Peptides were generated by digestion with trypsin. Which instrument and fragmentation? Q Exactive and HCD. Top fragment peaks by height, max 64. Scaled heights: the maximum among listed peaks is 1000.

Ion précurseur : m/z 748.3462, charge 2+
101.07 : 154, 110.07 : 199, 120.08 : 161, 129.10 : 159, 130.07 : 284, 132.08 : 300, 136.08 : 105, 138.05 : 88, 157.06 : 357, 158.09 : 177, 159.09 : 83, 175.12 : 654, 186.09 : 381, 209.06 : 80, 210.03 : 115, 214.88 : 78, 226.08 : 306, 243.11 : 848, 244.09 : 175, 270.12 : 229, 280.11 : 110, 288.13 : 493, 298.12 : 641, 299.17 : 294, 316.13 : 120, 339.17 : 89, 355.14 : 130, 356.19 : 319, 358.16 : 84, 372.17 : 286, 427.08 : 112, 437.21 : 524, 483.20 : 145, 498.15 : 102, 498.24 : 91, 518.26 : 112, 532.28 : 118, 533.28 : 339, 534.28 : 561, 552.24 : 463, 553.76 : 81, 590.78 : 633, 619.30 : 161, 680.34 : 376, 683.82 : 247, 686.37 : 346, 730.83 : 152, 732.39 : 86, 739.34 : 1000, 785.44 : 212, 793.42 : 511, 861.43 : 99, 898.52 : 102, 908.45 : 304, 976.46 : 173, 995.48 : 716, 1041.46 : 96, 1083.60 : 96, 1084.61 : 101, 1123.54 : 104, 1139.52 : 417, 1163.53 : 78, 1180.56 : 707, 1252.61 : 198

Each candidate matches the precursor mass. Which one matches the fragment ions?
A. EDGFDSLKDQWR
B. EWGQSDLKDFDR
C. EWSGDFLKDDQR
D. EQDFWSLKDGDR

(B)
Number of matched b and y ions: 3 for A, 13 for B, 5 for C and 3 for D.

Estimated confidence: near certain
Annotated peaks: 739.34 is prec-H2O^2, 995.48 is y8, 1180.56 is y10, 175.12 is y1, 298.12 is b2-H2O, 590.78 is y10^2, 437.21 is y3, 793.42 is y6, 288.13 is a2, 552.24 is y4, 186.09 is int. GQ, 680.34 is y5, 908.45 is y7, 372.17 is int. WGQ, 683.82 is y11^2, 158.09 is y1-NH3, 120.08 is imm(F), 101.07 is imm(Q), 483.20 is b4-H2O, 355.14 is b3-H2O, 316.13 is b2, 1123.54 is y9, 1041.46 is b9-H2O, 498.24 is y8^2, 159.09 is imm(W), 553.76 is y9-NH3^2, 1163.53 is y10-NH3